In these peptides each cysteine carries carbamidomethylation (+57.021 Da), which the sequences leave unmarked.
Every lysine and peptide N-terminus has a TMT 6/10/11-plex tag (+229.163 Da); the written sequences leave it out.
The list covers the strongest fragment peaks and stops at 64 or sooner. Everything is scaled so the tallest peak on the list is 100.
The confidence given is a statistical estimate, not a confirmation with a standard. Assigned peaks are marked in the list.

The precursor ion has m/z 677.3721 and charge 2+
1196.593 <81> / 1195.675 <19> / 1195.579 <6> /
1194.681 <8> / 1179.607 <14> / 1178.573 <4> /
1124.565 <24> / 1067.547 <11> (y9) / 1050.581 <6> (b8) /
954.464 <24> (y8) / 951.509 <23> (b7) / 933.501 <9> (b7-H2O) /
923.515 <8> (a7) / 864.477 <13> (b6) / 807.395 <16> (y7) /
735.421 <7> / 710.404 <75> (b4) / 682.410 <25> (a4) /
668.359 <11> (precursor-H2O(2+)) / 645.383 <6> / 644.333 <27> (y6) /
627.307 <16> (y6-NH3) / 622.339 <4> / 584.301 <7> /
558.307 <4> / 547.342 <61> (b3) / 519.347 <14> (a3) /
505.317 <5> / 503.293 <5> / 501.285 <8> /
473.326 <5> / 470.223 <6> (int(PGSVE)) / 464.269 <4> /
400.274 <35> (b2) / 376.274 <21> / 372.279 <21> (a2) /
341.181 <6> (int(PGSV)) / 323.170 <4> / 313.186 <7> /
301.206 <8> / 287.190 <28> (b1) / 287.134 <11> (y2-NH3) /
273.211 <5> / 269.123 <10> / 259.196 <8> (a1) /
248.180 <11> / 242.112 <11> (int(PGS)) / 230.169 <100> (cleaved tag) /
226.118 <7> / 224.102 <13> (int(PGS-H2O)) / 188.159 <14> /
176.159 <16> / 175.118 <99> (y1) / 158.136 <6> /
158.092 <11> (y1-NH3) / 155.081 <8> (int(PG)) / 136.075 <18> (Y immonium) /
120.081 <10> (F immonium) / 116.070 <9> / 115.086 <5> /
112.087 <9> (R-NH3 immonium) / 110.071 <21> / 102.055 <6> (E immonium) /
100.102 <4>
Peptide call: GLFYPGSVER
Reliability: very strong, 99%
Molecular formula: C60[13C]4H97N14[15N]O17
Precursor error: +0.4 ppm
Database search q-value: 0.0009
Source protein: Tudor domain-containing protein (NEMVEDRAFT_v1g248415, A7T0X8)
Residues: 423-432
Organism: Nematostella vectensis
Neutral mass: 1352.730 Da
Cleavage: one end was not made by the enzyme

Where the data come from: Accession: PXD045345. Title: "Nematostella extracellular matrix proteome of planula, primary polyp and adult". The sample derives from Nematostella vectensis. Digested with trypsin. The mass spectrometer was Q Exactive.